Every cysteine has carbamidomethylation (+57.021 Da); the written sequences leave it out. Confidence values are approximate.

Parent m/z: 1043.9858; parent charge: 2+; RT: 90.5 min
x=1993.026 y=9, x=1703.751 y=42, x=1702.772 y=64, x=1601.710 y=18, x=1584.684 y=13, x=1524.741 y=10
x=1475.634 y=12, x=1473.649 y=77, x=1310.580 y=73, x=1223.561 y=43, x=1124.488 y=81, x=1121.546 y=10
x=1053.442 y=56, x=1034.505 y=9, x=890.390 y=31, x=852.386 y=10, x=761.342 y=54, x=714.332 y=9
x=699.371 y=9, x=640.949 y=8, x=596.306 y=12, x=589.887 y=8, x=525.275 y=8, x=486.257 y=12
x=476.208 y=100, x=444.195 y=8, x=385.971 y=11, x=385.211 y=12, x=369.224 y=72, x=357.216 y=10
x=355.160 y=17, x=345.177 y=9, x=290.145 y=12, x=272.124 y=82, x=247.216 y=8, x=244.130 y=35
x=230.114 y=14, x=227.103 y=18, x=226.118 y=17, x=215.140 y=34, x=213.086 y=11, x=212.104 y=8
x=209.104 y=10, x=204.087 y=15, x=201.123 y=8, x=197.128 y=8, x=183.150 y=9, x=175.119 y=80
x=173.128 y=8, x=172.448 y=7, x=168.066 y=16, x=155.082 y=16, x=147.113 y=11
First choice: N(+0.98)GVITQYSVAYEAVDGEDR [probable]
Mass error: +3.8 ppm; Matched intensity: 70%; Backbone bonds with an ion: 13 of 18; Taxon: Homo sapiens; Measured neutral mass: 2085.957 Da; Order not fixed by the main ion series: N1-V3, A13-D15, G16-E17
Annotation: 476.208 is y(4); 272.124 is b(3); 1124.488 is y(10); 175.119 is y(1); 1473.649 is y(13); 1310.580 is y(12); 1702.772 is y(15); 1053.442 is y(9); 761.342 is y(7); 1223.561 is y(11); 244.130 is a(3); 215.140 is internal IT; 890.390 is y(8); 1601.710 is y(14); 230.114 is internal TQ; 1584.684 is y(14)-NH3; 385.211 is b(4); 486.257 is b(5); 596.306 is b(6)-H2O; 290.145 is y(2); 357.216 is a(4); 1034.505 is b(10); 197.128 is internal IT-H2O; 212.104 is internal TQ-H2O

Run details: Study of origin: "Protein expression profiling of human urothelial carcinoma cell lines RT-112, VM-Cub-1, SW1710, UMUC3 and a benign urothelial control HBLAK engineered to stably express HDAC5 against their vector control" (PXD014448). Sample from Homo sapiens. Cells lysed in urea/thiourea/CHAPS buffer, proteins stacked in acrylamide gel, in-gel trypsin digestion; label-free LC-MS on Ultimate 3000 RSLC with 2 h gradient and Q Exactive Plus, data-dependent top10; MaxQuant LFQ. The sample: strain: HBLAK; material: cultured cells; genotype: empty vector control; health: benign urothelial; medium: CnT-Prime epithelial culture medium. The digest was prepared with trypsin. The technique used to fragment the peptides was HCD.